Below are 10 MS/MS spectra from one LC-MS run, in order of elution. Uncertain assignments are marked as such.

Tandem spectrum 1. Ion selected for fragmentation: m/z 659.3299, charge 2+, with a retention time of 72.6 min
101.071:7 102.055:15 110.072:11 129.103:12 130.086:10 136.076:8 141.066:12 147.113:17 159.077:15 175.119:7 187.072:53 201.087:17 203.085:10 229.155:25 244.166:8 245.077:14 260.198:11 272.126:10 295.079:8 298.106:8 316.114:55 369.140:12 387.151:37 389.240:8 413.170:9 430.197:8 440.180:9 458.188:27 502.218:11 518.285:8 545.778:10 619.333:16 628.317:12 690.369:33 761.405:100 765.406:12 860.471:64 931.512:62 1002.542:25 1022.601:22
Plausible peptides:
  ADEAAVAATEEIK - 0.99
Annotated peaks: 761.405 -> y7, 860.471 -> y8, 931.512 -> y9, 316.114 -> b3, 187.072 -> b2, 387.151 -> b4, 690.369 -> y6, 458.188 -> b5, 1002.542 -> y10, 147.113 -> y1, 201.087 -> int EA, 619.333 -> y5, 102.055 -> immonium E, 159.077 -> a2, 245.077 -> int DE, 129.103 -> y1-H2O, 369.140 -> b4-H2O, 260.198 -> y2, 272.126 -> int EAA, 130.086 -> y1-NH3, 440.180 -> b5-H2O, 389.240 -> y3, 298.106 -> b3-H2O, 518.285 -> y4, 430.197 -> a5

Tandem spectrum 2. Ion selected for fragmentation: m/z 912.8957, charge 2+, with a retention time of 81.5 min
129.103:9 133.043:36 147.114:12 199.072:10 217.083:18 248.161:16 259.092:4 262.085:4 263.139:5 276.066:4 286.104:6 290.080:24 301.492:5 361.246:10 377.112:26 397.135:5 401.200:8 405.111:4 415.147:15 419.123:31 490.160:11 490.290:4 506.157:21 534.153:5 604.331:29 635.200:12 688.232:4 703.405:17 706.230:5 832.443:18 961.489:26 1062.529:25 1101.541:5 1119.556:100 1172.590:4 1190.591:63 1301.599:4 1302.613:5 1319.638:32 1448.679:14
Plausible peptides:
  TDC[Carbamidomethyl]EEAGTEEVNELTK - 0.99
Annotated peaks: 1119.556 -> y10, 1190.591 -> y11, 133.043 -> immonium C(cam), 1319.638 -> y12, 419.123 -> int C[Carbamidomethyl]EE, 604.331 -> y5, 961.489 -> y8, 377.112 -> b3, 1062.529 -> y9, 290.080 -> int C[Carbamidomethyl]E, 506.157 -> b4, 217.083 -> b2, 832.443 -> y7, 703.405 -> y6, 248.161 -> y2, 1448.679 -> y13, 147.114 -> y1, 635.200 -> b5, 490.160 -> int C[Carbamidomethyl]EEA, 361.246 -> y3, 199.072 -> b2-H2O, 129.103 -> y1-H2O, 1101.541 -> y10-H2O, 706.230 -> b6, 1302.613 -> y12-NH3, 534.153 -> int DC[Carbamidomethyl]EE, 1172.590 -> y11-H2O, 688.232 -> b6-H2O, 262.085 -> int C[Carbamidomethyl]E-CO, 276.066 -> int DC[Carbamidomethyl], 259.092 -> int EE, 490.290 -> y4, 405.111 -> int DC[Carbamidomethyl]E

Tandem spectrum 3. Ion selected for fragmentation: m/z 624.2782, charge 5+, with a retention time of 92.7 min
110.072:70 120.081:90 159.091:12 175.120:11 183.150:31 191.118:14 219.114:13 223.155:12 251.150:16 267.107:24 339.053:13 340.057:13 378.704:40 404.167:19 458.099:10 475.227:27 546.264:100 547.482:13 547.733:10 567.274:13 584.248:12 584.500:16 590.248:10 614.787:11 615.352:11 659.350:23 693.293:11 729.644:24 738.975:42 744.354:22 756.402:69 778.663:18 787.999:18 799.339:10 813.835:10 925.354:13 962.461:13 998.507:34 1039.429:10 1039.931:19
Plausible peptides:
  [Acetyl]-SHHWGYDSHNGPAHWHEHFPIANGER - 0.90
Annotated peaks: 546.264 -> y5, 120.081 -> immonium F, 110.072 -> immonium H, 756.402 -> y7, 738.975 -> b18(3+), 378.704 -> y7(2+), 475.227 -> y4, 267.107 -> b2, 659.350 -> y6, 1039.931 -> b17(2+)+i, 404.167 -> b3, 787.999 -> b19(3+), 925.354 -> b7, 159.091 -> immonium W, 693.293 -> b17(3+), 175.120 -> y1, 590.248 -> b4, 1039.429 -> b17(2+)

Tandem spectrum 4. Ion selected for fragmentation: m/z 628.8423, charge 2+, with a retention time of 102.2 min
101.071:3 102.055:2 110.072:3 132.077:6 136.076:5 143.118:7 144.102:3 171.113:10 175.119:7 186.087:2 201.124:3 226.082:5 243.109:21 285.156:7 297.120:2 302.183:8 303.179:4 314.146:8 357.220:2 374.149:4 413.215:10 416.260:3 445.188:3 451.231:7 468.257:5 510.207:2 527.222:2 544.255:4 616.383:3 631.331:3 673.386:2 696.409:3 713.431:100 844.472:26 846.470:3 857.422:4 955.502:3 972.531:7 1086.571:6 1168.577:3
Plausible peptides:
  VANQMPSLLQR - 0.99
Annotated peaks: 713.431 -> y6, 844.472 -> y7, 243.109 -> int NQ, 171.113 -> b2, 413.215 -> b4, 314.146 -> int ANQ, 143.118 -> a2, 285.156 -> b3, 175.119 -> y1, 972.531 -> y8, 1086.571 -> y9, 303.179 -> y2, 544.255 -> b5, 374.149 -> int NQM, 201.124 -> int SL, 416.260 -> y3, 696.409 -> y6-NH3, 616.383 -> y5, 101.071 -> immonium Q, 955.502 -> y8-NH3, 445.188 -> int ANQM, 357.220 -> y6(2+), 186.087 -> int AN

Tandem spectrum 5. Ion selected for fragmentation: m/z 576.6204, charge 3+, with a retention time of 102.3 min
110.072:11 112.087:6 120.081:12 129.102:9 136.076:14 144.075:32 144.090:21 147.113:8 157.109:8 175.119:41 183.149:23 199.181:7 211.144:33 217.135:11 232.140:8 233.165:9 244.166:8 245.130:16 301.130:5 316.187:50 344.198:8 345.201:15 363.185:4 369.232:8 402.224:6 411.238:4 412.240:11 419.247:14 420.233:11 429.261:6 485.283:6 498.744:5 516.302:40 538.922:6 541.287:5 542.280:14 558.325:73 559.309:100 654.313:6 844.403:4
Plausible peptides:
  IPLMLNDSSSAHSMPK - 0.90
Annotated peaks: 211.144 -> b2, 183.149 -> a2, 110.072 -> immonium H, 129.102 -> y1-H2O, 147.113 -> y1, 244.166 -> y2, 538.922 -> y15(3+), 844.403 -> y8

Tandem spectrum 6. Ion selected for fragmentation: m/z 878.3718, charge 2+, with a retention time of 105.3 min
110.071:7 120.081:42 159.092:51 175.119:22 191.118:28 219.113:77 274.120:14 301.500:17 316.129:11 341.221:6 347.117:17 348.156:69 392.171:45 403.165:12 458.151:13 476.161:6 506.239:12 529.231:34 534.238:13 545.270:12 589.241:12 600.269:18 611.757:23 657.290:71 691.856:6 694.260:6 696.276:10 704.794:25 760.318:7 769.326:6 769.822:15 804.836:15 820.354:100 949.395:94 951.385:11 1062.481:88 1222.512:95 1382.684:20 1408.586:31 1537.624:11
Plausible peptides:
  FAEWC[Carbamidomethyl]LEYGAHGC[Carbamidomethyl]R - 0.99
Annotated peaks: 820.354 -> y7, 1222.512 -> y10, 949.395 -> y8, 1062.481 -> y9, 219.113 -> b2, 657.290 -> y6, 348.156 -> b3, 159.092 -> immonium W, 392.171 -> y3, 120.081 -> immonium F, 529.231 -> y4, 1408.586 -> y11, 191.118 -> a2, 704.794 -> y11(2+), 611.757 -> y10(2+), 175.119 -> y1, 600.269 -> y5, 347.117 -> int WC[Carbamidomethyl], 804.836 -> y13(2+), 274.120 -> int C[Carbamidomethyl]L, 534.238 -> b4, 458.151 -> int EWC[Carbamidomethyl]-H2O, 403.165 -> int C[Carbamidomethyl]LE, 506.239 -> a4, 589.241 -> int EWC[Carbamidomethyl]L, 316.129 -> int EW, 1537.624 -> y12, 760.318 -> y12-H2O(2+), 110.071 -> immonium H, 769.326 -> y12(2+), 694.260 -> b5, 476.161 -> int EWC[Carbamidomethyl]

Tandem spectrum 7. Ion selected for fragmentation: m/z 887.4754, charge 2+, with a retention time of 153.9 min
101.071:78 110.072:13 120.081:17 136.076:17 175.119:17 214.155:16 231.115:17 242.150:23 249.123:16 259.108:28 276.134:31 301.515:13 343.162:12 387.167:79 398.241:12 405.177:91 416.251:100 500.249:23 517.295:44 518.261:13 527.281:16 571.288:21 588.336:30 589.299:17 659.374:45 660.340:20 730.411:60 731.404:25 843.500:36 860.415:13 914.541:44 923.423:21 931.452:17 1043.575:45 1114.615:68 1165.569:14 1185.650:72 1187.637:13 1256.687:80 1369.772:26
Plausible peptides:
  EFQIAAAEAIAAATPTAK - 0.99
Annotated peaks: 416.251 -> y4, 405.177 -> b3, 1256.687 -> y14, 387.167 -> b3-H2O, 101.071 -> immonium Q, 1185.650 -> y13, 1114.615 -> y12, 730.411 -> y8, 659.374 -> y7, 1043.575 -> y11, 914.541 -> y10, 517.295 -> y5, 843.500 -> y9, 276.134 -> int FQ, 588.336 -> y6, 259.108 -> b2-H2O, 1369.772 -> y15, 242.150 -> int QI, 500.249 -> b4-H2O, 571.288 -> b5-H2O, 660.340 -> b6, 120.081 -> immonium F, 589.299 -> b5, 931.452 -> b9, 249.123 -> a2, 214.155 -> int QI-CO, 518.261 -> b4, 860.415 -> b8, 343.162 -> int AAAE, 398.241 -> y4-H2O

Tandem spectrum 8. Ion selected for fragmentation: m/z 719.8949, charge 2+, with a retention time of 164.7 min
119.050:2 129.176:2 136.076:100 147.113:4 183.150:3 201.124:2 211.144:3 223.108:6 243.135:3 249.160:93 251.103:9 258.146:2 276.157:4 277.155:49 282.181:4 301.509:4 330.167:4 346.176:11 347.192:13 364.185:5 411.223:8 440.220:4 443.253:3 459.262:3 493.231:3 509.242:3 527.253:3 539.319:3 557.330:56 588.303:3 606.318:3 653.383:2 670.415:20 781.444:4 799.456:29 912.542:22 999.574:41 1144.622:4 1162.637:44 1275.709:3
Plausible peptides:
  YLYSLELPIAEK - 0.99
Annotated peaks: 136.076 -> immonium Y, 249.160 -> a2, 557.330 -> y5, 277.155 -> b2, 1162.637 -> y10, 999.574 -> y9, 799.456 -> y7, 912.542 -> y8, 670.415 -> y6, 347.192 -> y3, 346.176 -> int LYS-H2O, 251.103 -> int YS, 411.223 -> int PIAE, 223.108 -> int YS-CO, 364.185 -> int LYS, 282.181 -> int PIA, 147.113 -> y1, 440.220 -> b3, 1144.622 -> y10-H2O, 276.157 -> y2, 781.444 -> y7-H2O, 330.167 -> y3-NH3, 183.150 -> int LP-CO, 509.242 -> b4-H2O, 493.231 -> int YSLE, 243.135 -> int LE, 443.253 -> y4-NH3, 211.144 -> int LP, 527.253 -> b4, 539.319 -> y5-H2O, 258.146 -> y2-H2O, 653.383 -> y6-NH3, 201.124 -> int SL

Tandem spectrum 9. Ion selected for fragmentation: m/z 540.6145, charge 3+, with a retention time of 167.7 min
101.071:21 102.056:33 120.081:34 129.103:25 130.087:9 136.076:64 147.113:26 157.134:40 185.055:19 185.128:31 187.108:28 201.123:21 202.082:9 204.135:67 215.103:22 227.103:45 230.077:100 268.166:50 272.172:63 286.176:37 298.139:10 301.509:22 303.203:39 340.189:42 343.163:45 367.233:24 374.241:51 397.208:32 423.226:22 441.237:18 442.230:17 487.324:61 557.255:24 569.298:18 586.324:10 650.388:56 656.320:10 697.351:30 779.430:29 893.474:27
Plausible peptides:
  DNLVDVANEYLAVGK - 0.99
Annotated peaks: 230.077 -> b2, 204.135 -> y2, 136.076 -> immonium Y, 487.324 -> y5, 650.388 -> y6, 374.241 -> y4, 343.163 -> b3, 157.134 -> int LA-CO, 303.203 -> y3, 286.176 -> y3-NH3, 102.056 -> immonium E, 185.128 -> int LA, 779.430 -> y7, 187.108 -> y2-NH3, 893.474 -> y8, 147.113 -> y1, 129.103 -> y1-H2O, 557.255 -> b5, 215.103 -> int VD, 442.230 -> b4, 656.320 -> b6, 202.082 -> a2, 130.087 -> y1-NH3

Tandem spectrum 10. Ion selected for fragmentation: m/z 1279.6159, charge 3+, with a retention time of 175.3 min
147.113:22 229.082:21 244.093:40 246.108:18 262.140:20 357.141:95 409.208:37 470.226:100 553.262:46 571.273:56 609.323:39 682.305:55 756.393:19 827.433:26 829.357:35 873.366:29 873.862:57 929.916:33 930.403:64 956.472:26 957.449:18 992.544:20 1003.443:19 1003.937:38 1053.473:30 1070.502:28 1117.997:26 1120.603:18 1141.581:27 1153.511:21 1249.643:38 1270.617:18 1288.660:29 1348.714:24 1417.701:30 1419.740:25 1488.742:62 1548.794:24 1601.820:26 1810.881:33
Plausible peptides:
  AIPPQIVNGDHYC[Carbamidomethyl]GDYELFVEAVEQNTLQEFLK - 0.60
Annotated peaks: 1249.643 -> y10, 1419.740 -> y12, 1348.714 -> y11, 1548.794 -> y13, 147.113 -> y1, 992.544 -> y8, 1120.603 -> y9

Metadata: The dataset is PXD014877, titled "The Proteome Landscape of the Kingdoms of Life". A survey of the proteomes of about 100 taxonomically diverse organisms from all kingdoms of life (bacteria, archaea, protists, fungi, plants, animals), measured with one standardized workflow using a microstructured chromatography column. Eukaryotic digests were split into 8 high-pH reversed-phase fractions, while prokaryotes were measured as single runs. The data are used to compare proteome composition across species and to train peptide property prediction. Digest: trypsin. Instrument: Q Exactive; fragmentation: HCD.